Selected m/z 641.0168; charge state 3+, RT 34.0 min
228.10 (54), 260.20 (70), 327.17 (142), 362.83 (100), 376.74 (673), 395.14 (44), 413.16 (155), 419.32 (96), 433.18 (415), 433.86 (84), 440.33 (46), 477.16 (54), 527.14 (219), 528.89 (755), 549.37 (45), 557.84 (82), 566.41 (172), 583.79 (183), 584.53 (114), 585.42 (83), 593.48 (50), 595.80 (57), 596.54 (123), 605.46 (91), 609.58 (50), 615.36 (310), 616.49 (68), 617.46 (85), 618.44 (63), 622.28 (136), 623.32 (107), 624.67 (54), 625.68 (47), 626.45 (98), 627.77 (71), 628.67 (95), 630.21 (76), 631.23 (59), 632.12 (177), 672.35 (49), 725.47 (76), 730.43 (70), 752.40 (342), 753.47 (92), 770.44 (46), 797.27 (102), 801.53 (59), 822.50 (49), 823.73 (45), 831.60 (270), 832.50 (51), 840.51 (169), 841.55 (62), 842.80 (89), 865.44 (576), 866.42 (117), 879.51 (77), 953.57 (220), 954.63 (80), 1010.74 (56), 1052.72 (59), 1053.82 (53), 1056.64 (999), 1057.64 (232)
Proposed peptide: REISEHIPSAALIEDIK (prob. 0.90)
Formula: C84H141N23O28 | Calculated mass: 1920.0316 Da | Precursor error: -1.6 ppm | Explained intensity: 56% | Protein match: Small ribosomal subunit protein uS9 (rpsI, P21470) | Position in protein: 33-49 | Taxon: Bacillus subtilis | Order taken from the database: R1-E5, P8-A10, I13-D15, I16-K17
Annotation:
y2	260.20
b6²⁺	376.74
b7²⁺	433.18
y10²⁺	528.89
b11²⁺	596.54
b5	615.36
b5 M+1	616.49
y5	617.46
y6	730.43
b6	752.40
b6 M+1	753.47
y7	801.53
b15²⁺	831.60
b7	865.44
b7 M+1	866.42
y10	1056.64
y10 M+1	1057.64

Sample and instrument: Organism(s): Bacillus subtilis subsp. subtilis str. 168. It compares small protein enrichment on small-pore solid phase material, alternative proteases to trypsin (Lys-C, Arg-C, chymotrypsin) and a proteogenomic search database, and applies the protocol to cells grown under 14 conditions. Sample details: strain: 168 trp+; material: cells (intracellular proteins); extract: Lys-C digest; method: LTQ Orbitrap Elite, CID. The sample was digested using trypsin. Fragmentation = CID. Fragments were measured at unit resolution, so match them within 0.5 m/z.